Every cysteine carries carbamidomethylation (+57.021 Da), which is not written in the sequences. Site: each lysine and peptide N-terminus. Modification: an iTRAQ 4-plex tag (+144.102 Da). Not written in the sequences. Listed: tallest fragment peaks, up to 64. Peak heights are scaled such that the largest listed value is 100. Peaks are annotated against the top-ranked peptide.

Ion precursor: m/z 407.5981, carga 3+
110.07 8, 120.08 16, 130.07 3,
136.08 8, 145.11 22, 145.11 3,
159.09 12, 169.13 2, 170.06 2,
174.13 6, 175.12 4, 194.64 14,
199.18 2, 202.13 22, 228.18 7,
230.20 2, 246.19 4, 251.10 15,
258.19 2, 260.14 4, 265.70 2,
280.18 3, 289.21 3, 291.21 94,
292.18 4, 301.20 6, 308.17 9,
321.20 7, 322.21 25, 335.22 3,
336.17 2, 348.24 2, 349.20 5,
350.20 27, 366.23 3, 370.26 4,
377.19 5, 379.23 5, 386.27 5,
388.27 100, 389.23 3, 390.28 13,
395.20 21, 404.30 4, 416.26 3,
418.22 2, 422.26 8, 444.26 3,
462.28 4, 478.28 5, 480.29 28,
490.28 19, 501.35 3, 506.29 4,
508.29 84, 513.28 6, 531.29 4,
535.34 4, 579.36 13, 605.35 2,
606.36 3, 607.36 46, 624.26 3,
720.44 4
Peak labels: 291.21 -> y1 | 388.27 -> y2 | 194.64 -> y2^2 | 501.35 -> y3 | 308.17 -> b1 | 395.20 -> b2 | 508.29 -> b3 | 607.36 -> b4 | 720.44 -> b5 | 370.26 -> y2-H2O | 377.19 -> b2-H2O | 490.28 -> b3-H2O | 280.18 -> a1 | 480.29 -> a3 | 579.36 -> a4 | 136.08 -> immonium Y | 145.11 -> intact tag
Call: YSLVIIPK, 99%
Chemical formula: C54[13C]6H101N11[15N]2O13; Calculated mass: 1219.7784 Da; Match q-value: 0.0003; Protein's organism: Mus musculus; Neutral mass: 1219.772 Da

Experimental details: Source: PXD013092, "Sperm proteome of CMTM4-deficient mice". Organism(s): Mus musculus. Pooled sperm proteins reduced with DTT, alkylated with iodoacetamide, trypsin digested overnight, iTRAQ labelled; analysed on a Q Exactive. The peptides result from digestion with trypsin. Recorded on Q Exactive.